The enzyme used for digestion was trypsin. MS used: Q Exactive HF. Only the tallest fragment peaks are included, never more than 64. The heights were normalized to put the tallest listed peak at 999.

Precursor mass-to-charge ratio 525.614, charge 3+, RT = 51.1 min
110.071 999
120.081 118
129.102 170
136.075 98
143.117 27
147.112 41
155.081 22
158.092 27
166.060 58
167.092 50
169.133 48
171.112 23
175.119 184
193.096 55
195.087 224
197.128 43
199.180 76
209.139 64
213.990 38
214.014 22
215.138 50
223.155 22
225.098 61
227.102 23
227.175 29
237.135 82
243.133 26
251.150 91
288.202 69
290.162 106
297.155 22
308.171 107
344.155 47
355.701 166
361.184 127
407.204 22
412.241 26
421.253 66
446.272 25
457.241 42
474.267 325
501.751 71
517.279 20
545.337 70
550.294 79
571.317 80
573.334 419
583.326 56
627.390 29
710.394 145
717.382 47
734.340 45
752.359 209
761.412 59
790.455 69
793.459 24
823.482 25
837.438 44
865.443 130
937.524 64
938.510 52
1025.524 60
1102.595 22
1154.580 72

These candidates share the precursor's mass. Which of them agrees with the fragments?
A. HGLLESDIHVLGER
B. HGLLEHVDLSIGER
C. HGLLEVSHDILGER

Best fit: A
How many b and y ions does each candidate match? 18 for A, 9 for B and 9 for C.

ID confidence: 0.99
Fragment ions: 175.12 y1+, 361.18 y3+, 474.27 y4+, 573.33 y5+, 710.39 y6+, 355.70 y6++, 823.48 y7+, 412.24 y7++, 938.51 y8+, 1025.52 y9+, 1154.58 y10+, 195.09 b2+, 308.17 b3+, 421.25 b4+, 550.29 b5+, 752.36 b7+, 865.44 b8+, 501.75 b9++, 158.09 y1-NH3+, 344.16 y3-NH3+, 457.24 y4-NH3+, 290.16 b3-H2O+, 734.34 b7-H2O+, 167.09 a2+, 143.12 int(GL-CO), 171.11 int(GL), 199.18 int(LL-CO), 209.14 int(HV-CO), 215.14 int(LE-CO), 223.16 int(IH-CO), 227.18 int(LL), 237.14 int(HV), 243.13 int(LE), 251.15 int(IH), 110.07 imm H